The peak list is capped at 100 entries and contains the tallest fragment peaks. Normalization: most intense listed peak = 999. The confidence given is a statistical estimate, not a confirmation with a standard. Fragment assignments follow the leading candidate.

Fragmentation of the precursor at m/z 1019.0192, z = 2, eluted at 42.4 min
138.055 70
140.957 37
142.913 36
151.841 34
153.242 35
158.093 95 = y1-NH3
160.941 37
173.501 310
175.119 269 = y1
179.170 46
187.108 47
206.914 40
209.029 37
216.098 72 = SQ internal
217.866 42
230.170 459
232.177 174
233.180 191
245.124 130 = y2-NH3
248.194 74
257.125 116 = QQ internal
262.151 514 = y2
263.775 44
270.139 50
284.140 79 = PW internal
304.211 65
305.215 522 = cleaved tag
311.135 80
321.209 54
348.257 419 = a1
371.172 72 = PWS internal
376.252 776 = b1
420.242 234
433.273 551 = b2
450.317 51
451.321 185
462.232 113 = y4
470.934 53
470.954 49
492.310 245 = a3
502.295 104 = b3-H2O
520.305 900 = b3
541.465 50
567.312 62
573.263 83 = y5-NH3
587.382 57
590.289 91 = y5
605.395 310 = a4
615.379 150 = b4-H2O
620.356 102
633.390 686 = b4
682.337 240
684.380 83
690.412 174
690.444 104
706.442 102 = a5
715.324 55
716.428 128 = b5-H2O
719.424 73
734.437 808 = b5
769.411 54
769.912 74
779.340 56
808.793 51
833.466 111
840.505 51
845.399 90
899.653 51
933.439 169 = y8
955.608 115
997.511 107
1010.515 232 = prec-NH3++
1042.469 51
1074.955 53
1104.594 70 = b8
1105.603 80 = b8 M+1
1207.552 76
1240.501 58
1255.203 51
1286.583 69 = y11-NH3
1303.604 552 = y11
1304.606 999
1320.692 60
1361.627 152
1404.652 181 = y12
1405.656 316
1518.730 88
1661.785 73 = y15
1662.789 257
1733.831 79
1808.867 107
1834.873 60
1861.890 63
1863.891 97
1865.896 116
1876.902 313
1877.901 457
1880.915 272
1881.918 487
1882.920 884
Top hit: [+304.2071]-AGSITPWSSQQQAESR
Match confidence: confident, 99%
Molecular formula: C80[13C]7H138N24[15N]2O30; Monoisotopic mass: 2036.0248 Da; Error: -0.5 ppm; Matched intensity: 48%; Cleavages seen: 10 of 15; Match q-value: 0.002; Protein: RIKEN cDNA B630019K06 gene (Fbxl17l1, A0ABK0LW38); Position in protein: 278-293; Taxon: Rattus norvegicus

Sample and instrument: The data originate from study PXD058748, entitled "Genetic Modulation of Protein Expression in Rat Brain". The sample derives from Rattus norvegicus. Conditions of this sample: material: whole brain. The digestion used trypsin. Setup: Orbitrap Fusion, HCD.